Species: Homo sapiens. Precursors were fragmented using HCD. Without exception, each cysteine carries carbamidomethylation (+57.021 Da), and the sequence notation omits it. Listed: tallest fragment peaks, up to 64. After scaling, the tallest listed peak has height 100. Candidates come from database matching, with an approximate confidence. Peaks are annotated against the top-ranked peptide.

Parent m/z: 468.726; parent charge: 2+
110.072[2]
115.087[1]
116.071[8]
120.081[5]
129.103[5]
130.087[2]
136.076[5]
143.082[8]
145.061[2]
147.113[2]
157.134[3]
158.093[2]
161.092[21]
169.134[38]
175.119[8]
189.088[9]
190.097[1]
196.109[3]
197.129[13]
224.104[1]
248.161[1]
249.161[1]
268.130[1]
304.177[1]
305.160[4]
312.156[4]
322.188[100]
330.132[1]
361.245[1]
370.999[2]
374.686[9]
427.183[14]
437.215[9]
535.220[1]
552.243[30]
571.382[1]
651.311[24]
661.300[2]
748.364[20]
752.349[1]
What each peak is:
175.12 → y1 +R
322.19 → y2 +F
437.22 → y3 +D
552.24 → y4 +D
651.31 → y5 +V
748.36 → y6 +P
374.69 → y6++
189.09 → b2 +TS
158.09 → y1-NH3
304.18 → y2-H2O
305.16 → y2-NH3
535.22 → y4-NH3
268.13 → b3-H2O
161.09 → a2
169.13 → int. PV-CO
197.13 → int. PV
312.16 → int. PVD
330.13 → int. VDD
427.18 → int. PVDD
120.08 → F immonium
Peptide call: TSPVDDFR
Chance of being right: 99%
Modifications: none
Share of listed intensity explained: 86%
Protein match: Occludin (OCLN, Q16625)
Position in protein: 357-364
Organism: Homo sapiens
Measured neutral mass: 935.437 Da
Stretches of unproven order: T1-S2